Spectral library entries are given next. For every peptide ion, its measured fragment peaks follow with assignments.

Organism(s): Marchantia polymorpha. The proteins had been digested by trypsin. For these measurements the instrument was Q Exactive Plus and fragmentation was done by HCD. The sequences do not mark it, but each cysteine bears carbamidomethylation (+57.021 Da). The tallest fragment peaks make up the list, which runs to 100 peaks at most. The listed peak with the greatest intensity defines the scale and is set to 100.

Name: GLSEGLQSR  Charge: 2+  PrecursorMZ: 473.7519
(101.071 4) (immonium Q)
(102.055 9) (immonium E)
(110.072 7)
(112.087 3) (immonium R-NH3)
(120.081 4)
(127.087 4)
(129.102 18)
(130.065 2)
(130.086 7)
(131.118 4)
(136.075 7)
(143.118 100) (a2)
(147.113 13)
(154.050 4)
(155.081 2)
(155.118 2)
(157.133 5)
(158.092 4) (y1-NH3)
(159.077 3)
(159.091 4)
(159.113 4)
(171.076 5)
(171.112 34) (b2)
(173.129 5) (int. LS-CO)
(175.119 25) (y1)
(180.102 5)
(182.128 8)
(183.112 14) (int. LS-H2O)
(185.128 3)
(185.165 7)
(187.107 3)
(189.087 20) (int. SE-CO)
(197.129 5)
(199.071 5) (int. SE-H2O)
(200.139 9)
(201.122 11) (int. LS)
(204.135 6)
(210.123 3)
(211.108 3)
(213.123 3)
(215.139 12)
(217.081 16) (int. SE)
(218.149 2)
(228.134 3)
(230.149 2) (a3)
(234.144 3)
(235.107 3)
(240.134 9) (b3-H2O)
(242.150 6) (int. LQ)
(243.133 3)
(244.165 13)
(246.180 3)
(256.092 3) (int. SEG-H2O)
(258.143 10) (b3)
(262.151 9) (y2)
(266.532 2)
(272.135 4)
(274.102 6) (int. SEG)
(275.050 2)
(288.202 2)
(289.161 16)
(299.170 4) (int. GLQ)
(341.182 3)
(351.166 2)
(359.193 3)
(369.178 3) (b4-H2O)
(373.180 4) (y3-NH3)
(379.203 3)
(379.694 4) (y7-H2O^2)
(380.163 4)
(390.208 14) (y3)
(394.159 2)
(404.188 7)
(430.281 6)
(444.221 2)
(455.736 3)
(464.711 4)
(499.710 4)
(503.294 12) (y4)
(547.283 3)
(558.360 3)
(560.314 71) (y5)
(590.266 7)
(620.338 2)
(640.274 4)
(671.346 5) (y6-H2O)
(682.006 2)
(683.318 3)
(685.343 2) (b7)
(689.356 23) (y6)
(705.388 11)
(719.303 10)
(733.352 3)
(743.346 3)
(758.374 5) (y7-H2O)
(768.381 2)
(776.388 86) (y7)
(786.376 3)
(832.399 4)
(833.422 3)
Confidence: near certain, 99%

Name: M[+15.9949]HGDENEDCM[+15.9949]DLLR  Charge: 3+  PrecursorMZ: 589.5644
(101.071 10)
(102.055 60) (immonium E)
(110.072 10) (immonium H)
(112.087 6) (immonium R-NH3)
(115.051 6)
(116.017 6)
(120.081 11)
(129.102 23)
(130.050 7)
(130.085 7)
(133.043 34) (immonium C(cam))
(133.060 12)
(136.076 13)
(143.118 6)
(147.113 17)
(158.092 10) (y1-NH3)
(173.128 7)
(175.119 99) (y1)
(175.133 8)
(181.061 6)
(187.108 28)
(199.072 11)
(201.124 7)
(215.103 18)
(221.103 29) (b2-CH4SO)
(226.082 10) (int. EN-H2O)
(227.067 13) (int. DE-H2O)
(228.135 9)
(234.144 6)
(235.107 10)
(240.124 11)
(242.151 11)
(244.094 7) (int. EN)
(244.165 9)
(245.076 8) (int. DE)
(257.106 6) (a2)
(260.196 6)
(271.175 8) (y2-NH3)
(285.101 39) (b2)
(288.203 70) (y2)
(300.180 6)
(302.192 7)
(310.104 9)
(330.165 15)
(342.123 8) (b3)
(347.231 12)
(348.915 7)
(350.621 8) (b6^2)
(364.150 6)
(371.685 7)
(380.194 10) (y6-CH4SO^2)
(393.152 9) (b4-CH4SO)
(401.287 54) (y3)
(403.188 8) (y6-H2O^2)
(407.135 6)
(412.193 25) (y6^2)
(414.126 7)
(415.142 8) (b7^2)
(438.715 8)
(457.150 35) (b4)
(464.145 9) (b8-NH3^2)
(469.709 7) (y7^2)
(474.510 7)
(498.309 7)
(498.659 6)
(516.313 100) (y4)
(516.384 8)
(520.215 7)
(522.196 9) (b5-CH4SO)
(547.792 17)
(556.549 7)
(558.196 11) (a5)
(571.359 31)
(572.347 41)
(586.191 45) (b5)
(599.348 33) (y5-CH4SO)
(636.240 15) (b6-CH4SO)
(649.158 6)
(661.340 6)
(663.349 63) (y5)
(682.223 8) (b6-H2O)
(683.212 17) (b6-NH3)
(700.232 52) (b6)
(712.361 7)
(733.269 6)
(737.383 15)
(759.384 42) (y6-CH4SO)
(764.368 6)
(765.280 6) (b7-CH4SO)
(801.823 6)
(823.377 34) (y6)
(824.392 8)
(829.272 22) (b7)
(835.309 6)
(874.413 33) (y7-CH4SO)
(927.283 8) (b8-NH3)
(938.402 31) (y7)
(944.309 21) (b8)
(985.436 8)
(1003.451 7) (y8-CH4SO)
Confidence: near certain, 99%

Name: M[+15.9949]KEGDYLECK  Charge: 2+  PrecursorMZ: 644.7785
(120.081 16)
(129.102 100) (y1-H2O)
(130.086 29) (y1-NH3)
(132.890 10)
(133.042 13) (immonium C(cam))
(136.076 21) (immonium Y)
(139.086 10)
(140.859 11)
(140.975 9)
(147.112 81) (y1)
(149.821 10)
(175.119 39)
(192.077 11)
(212.139 32) (b2-CH4SO)
(215.139 11)
(221.102 12)
(246.180 22)
(249.098 29)
(258.145 24)
(261.123 18)
(266.126 12)
(293.054 24)
(307.143 66) (y2)
(317.217 13)
(328.223 11)
(381.250 21)
(385.245 21)
(399.259 33)
(405.179 18) (b3)
(418.176 12) (y3-H2O)
(418.265 30)
(436.186 16) (y3)
(498.325 26)
(562.690 30)
(562.793 26)
(569.735 14)
(571.697 41)
(612.779 25) (prec-CH4SO^2)
(626.367 22)
(635.769 16) (prec-H2O^2)
(636.298 11)
(712.335 18) (y5)
(884.379 36) (y7)
(961.314 12)
(1013.418 43) (y8)
Confidence: near certain, 99%

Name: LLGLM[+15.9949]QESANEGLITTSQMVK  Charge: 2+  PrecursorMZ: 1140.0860
(101.071 6) (immonium Q)
(129.102 8) (y1-H2O)
(130.086 7) (y1-NH3)
(136.075 5)
(147.112 15) (y1)
(164.306 5)
(171.113 5) (int. LG)
(175.118 10)
(199.180 13) (a2)
(227.101 4)
(227.175 13) (b2)
(246.179 15) (y2)
(258.109 4) (int. QE)
(276.099 13) (int. M[+15.9949]Q)
(284.196 37) (b3)
(318.148 19) (int. GLM[+15.9949])
(347.136 4) (int. SQM)
(369.285 16) (a4)
(377.221 21) (y3)
(389.185 4) (int. LM[+15.9949]Q)
(397.280 11) (b4)
(405.141 15) (int. M[+15.9949]QE)
(431.232 21) (int. LGLM[+15.9949])
(446.207 7) (int. GLM[+15.9949]Q)
(480.316 8) (b5-CH4SO)
(499.293 4)
(505.276 10) (y4)
(516.317 15) (a5)
(544.318 14) (b5)
(559.287 7)
(561.339 5)
(575.250 7)
(592.310 32) (y5)
(655.350 5) (b6-NH3)
(672.374 8) (b6)
(688.332 7)
(693.359 37) (y6)
(694.354 6)
(737.414 4) (b7-CH4SO)
(773.418 4) (a7)
(794.404 100) (y7)
(801.414 15) (b7)
(846.390 4)
(870.432 7) (b8-H2O)
(888.443 6) (b8)
(907.490 47) (y8)
(941.934 11) (y17^2)
(942.464 12) (b9-NH3)
(959.493 5) (b9)
(976.394 6)
(994.979 5)
(1017.497 5)
(1018.479 5) (y19-NH3^2)
(1020.562 10) (y9)
(1026.984 6) (y19^2)
(1027.499 4)
(1052.524 4)
(1053.033 34)
(1061.538 6)
(1062.039 54)
(1071.495 4)
(1073.512 9) (b10)
(1075.522 5)
(1077.593 53) (y10)
(1084.504 5)
(1090.555 4)
(1099.565 9)
(1108.077 12) (prec-CH4SO^2)
(1118.559 7)
(1123.061 4)
(1123.541 6)
(1131.068 7) (prec-H2O^2)
(1131.565 18) (prec-NH3^2)
(1185.548 5) (b11-NH3)
(1202.570 12) (b11)
(1206.643 23) (y11)
(1207.629 11)
(1259.583 8) (b12)
(1320.680 43) (y12)
(1355.647 6) (b13-NH3)
(1372.651 6)
(1373.686 5) (y13-H2O)
(1391.719 33) (y13)
(1392.688 11)
(1460.702 5)
(1478.399 4)
(1478.746 72) (y14)
(1480.722 7)
(1485.735 10)
(1528.724 4)
(1575.775 5)
(1589.761 4) (y15-H2O)
(1590.744 4) (y15-NH3)
(1607.789 33) (y15)
(1718.825 13) (y16-NH3)
(1719.802 4)
(1735.844 23) (y16)
(1818.880 6) (y17-CH4SO)
(1882.840 5)
(1883.842 7)
Confidence: near certain, 99%

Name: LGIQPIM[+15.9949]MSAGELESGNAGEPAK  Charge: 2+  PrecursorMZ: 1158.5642
(101.071 18) (immonium Q)
(105.883 5)
(128.730 3)
(129.102 7) (y1-H2O)
(131.118 4)
(138.055 2)
(143.118 3) (a2)
(147.112 10) (y1)
(157.408 3)
(169.098 3) (int. PA)
(171.112 11) (b2)
(183.149 8) (int. PI-CO)
(204.086 5)
(211.144 6) (int. PI)
(211.657 3)
(218.150 3) (y2)
(239.175 4)
(242.149 25) (int. IQ)
(284.196 27) (b3)
(294.181 3)
(297.193 4) (y3-H2O)
(299.170 23) (int. GIQ)
(301.223 23)
(315.202 83) (y3)
(327.164 3)
(339.203 4) (int. IQP)
(358.178 29) (int. PIM[+15.9949])
(367.235 4)
(381.250 3)
(384.259 10) (a4)
(395.230 2) (b4-NH3)
(412.254 43) (b4)
(426.236 4) (y4-H2O)
(444.245 5) (y4)
(469.211 11)
(480.319 3)
(489.218 11) (int. PIM[+15.9949]M)
(492.283 5) (b5-NH3)
(498.239 3)
(501.265 17) (y5)
(509.307 8) (b5)
(572.307 11) (y6)
(576.249 8) (int. PIM[+15.9949]MS)
(594.399 4) (a6)
(600.249 6)
(622.391 14) (b6)
(629.278 6)
(647.283 5) (int. PIM[+15.9949]MSA)
(669.277 3)
(686.351 5) (y7)
(704.311 3)
(705.428 3) (b7-CH4SO)
(743.365 13) (y8)
(758.327 2)
(769.429 10) (b7)
(787.381 3)
(830.397 34) (y9)
(833.346 7)
(847.870 8) (y17^2)
(882.451 3) (b8-H2O)
(900.469 11) (b8)
(904.409 3) (y18^2)
(911.938 3)
(920.939 24) (y19-CH4SO^2)
(943.931 9) (y19-H2O^2)
(944.412 8)
(946.432 5)
(952.937 100) (y19^2)
(959.439 26) (y10)
(975.964 7)
(987.498 4) (b9)
(1007.961 29) (y20-H2O^2)
(1016.970 19) (y20^2)
(1040.528 4) (b10-H2O)
(1058.529 7) (b10)
(1072.523 28) (y11)
(1075.483 4)
(1115.551 3) (b11)
(1118.064 3)
(1126.564 15) (prec-CH4SO^2)
(1149.547 7) (prec-H2O^2)
(1201.570 10) (y12)
(1244.597 6) (b12)
(1258.588 49) (y13)
(1329.629 34) (y14)
(1333.572 2)
(1357.692 4) (b13)
(1398.650 3) (y15-H2O)
(1416.656 57) (y15)
(1486.724 4) (b14)
(1547.693 34) (y16)
(1590.667 8)
(1630.731 11) (y17-CH4SO)
(1694.732 27) (y17)
(1807.827 6) (y18)
(1840.872 25) (y19-CH4SO)
(1887.824 3)
(1904.867 65) (y19)
(1905.846 23)
(2001.911 3) (b20)
Confidence: near certain, 99%

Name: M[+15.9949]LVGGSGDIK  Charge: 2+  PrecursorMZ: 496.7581
(100.076 3)
(101.071 3)
(101.108 3) (immonium K)
(102.055 5)
(104.053 3) (immonium M)
(105.066 6)
(110.071 14)
(112.087 5)
(115.087 3)
(120.081 12)
(122.081 3)
(127.086 6)
(129.102 27) (y1-H2O)
(130.032 4)
(130.086 11) (y1-NH3)
(133.060 6)
(136.075 28)
(141.102 8)
(143.118 6)
(145.097 7)
(147.112 32) (y1)
(155.081 4)
(155.118 3)
(156.102 3)
(158.092 4)
(159.076 3)
(165.102 4)
(169.133 26)
(171.076 3)
(171.113 4)
(173.092 9)
(173.129 5)
(175.118 20)
(183.112 4)
(185.164 3)
(193.097 4)
(197.128 10) (b2-CH4SO)
(199.071 5)
(199.180 15)
(201.123 100)
(207.113 3)
(209.104 4)
(219.112 22)
(229.117 25)
(232.140 11)
(233.131 95) (a2)
(242.114 4)
(244.165 4)
(255.144 50)
(260.196 33) (y2)
(261.126 39) (b2)
(267.115 20)
(268.165 7)
(268.201 4)
(272.171 11)
(295.110 4)
(296.196 11) (b3-CH4SO)
(310.176 4)
(317.108 3) (int. GSGD)
(324.129 8)
(356.119 6)
(360.195 36) (b3)
(374.131 6)
(395.203 9)
(423.198 8)
(428.232 4)
(432.246 4) (y4)
(447.233 3)
(459.213 5)
(464.758 20) (prec-CH4SO^2)
(469.201 5)
(473.196 9)
(487.209 7)
(510.228 3)
(518.269 6)
(533.293 3)
(558.281 8) (y6-H2O)
(568.270 3)
(576.300 9) (y6)
(586.281 10)
(596.271 3)
(597.261 9)
(615.306 5) (y7-H2O)
(620.322 3)
(633.317 87) (y7)
(665.290 6)
(668.338 3)
(669.318 4) (b8-CH4SO)
(698.308 26)
(701.310 3)
(713.424 7)
(720.320 3)
(721.365 5)
(732.384 75) (y8)
(764.350 9)
(777.422 7)
(786.371 5)
(829.350 6)
(845.476 8) (y9)
(855.452 9)
Confidence: near certain, 99%